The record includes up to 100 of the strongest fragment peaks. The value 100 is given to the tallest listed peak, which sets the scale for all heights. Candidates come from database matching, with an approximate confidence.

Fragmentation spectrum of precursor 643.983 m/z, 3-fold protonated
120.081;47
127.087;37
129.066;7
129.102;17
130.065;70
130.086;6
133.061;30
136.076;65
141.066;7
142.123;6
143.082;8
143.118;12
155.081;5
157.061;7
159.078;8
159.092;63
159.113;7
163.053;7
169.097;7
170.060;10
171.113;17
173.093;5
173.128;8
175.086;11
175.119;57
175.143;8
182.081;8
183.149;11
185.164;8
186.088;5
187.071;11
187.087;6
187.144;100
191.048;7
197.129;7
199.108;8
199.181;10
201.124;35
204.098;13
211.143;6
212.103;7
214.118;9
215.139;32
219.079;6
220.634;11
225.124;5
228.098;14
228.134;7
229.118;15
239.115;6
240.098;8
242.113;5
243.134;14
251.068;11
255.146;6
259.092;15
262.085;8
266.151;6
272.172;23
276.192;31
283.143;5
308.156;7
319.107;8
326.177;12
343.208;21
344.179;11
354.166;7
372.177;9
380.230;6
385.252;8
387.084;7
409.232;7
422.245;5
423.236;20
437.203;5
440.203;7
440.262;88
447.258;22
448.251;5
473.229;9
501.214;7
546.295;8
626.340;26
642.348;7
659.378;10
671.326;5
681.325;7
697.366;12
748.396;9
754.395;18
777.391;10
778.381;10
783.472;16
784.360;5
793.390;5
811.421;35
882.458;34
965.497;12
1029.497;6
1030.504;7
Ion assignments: {"y1 +R": 175.119, "y3 +PA": 343.208, "y4 +P": 440.262, "y4 2+": 220.634, "y5 +W": 626.340, "y7 +GA": 754.395, "y8 +G": 811.421, "y9 +A": 882.458, "y10 +M[+15.9949]": 1029.497, "b2 +TI": 215.139, "b3 +E": 344.179, "y4-NH3": 423.236, "y10-CH4SO": 965.497, "b2-H2O": 197.129, "a2": 187.144, "int. AGG": 186.088, "int. PPA": 266.151, "int. IEE-H2O": 354.166, "int. IEE": 372.177, "imm. W": 159.092, "y10 isotope": 1030.504}
Likeliest peptide: TIEELESVM[+15.9949]AGGAWPPAR
Chance of being right: 0.98
PTMs: oxidation on M9; Theoretical neutral mass: 1928.9302 Da; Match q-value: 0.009; Order taken from the database: T1-I2, E4-V8, G12-A13, P16-A17

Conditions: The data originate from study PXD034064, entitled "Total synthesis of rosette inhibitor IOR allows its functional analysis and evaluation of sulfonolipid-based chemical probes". The sample was digested using trypsin.